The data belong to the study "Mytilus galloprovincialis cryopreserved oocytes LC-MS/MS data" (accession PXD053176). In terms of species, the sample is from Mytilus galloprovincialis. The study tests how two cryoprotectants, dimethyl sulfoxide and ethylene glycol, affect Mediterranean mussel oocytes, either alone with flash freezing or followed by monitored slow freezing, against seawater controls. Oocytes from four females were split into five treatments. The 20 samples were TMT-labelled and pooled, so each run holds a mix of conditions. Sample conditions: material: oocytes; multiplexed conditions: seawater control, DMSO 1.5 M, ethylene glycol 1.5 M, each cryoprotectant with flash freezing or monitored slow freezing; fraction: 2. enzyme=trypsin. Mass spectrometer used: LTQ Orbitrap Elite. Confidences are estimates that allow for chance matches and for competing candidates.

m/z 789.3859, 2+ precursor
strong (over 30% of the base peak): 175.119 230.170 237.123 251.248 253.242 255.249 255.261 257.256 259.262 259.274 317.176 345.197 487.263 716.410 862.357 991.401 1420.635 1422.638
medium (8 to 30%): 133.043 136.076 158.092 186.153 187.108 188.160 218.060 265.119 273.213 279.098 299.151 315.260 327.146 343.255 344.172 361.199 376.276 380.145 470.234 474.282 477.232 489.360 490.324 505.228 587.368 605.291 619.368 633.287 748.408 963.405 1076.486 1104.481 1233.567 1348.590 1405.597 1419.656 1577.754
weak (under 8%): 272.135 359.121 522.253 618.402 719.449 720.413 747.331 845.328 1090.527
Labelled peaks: y1 +R (175.119); y2 +W (361.199); y3 +L (474.282); y4 +I (587.368); y5 +E (716.410); y9 (1233.567); b1 +[TMT6plex]-D (345.197); b2 +C[Carbamidomethyl] (505.228); b3 +Q (633.287); b4 +N (747.331); b5 +D (862.357); b6 +E (991.401); b7 +I (1104.481); y1-NH3 (158.092); y2-NH3 (344.172); b5-NH3 (845.328); a2 (477.232); a3 (605.291); a6 (963.405); a7 (1076.486); prec (1577.754); int NDE (359.121); immonium C(cam) (133.043); tag ion (230.170)
Top hit: [TMT6plex]-DC[Carbamidomethyl]QNDEILWR - 99%
PTMs: a TMT 6/10/11-plex tag on the N-terminus and carbamidomethylation on C2; Elemental formula: C64[13C]4H105N18[15N]O22S; Theoretical neutral mass: 1576.7507 Da; Matched intensity: 37%; Order not fixed by the main ion series: none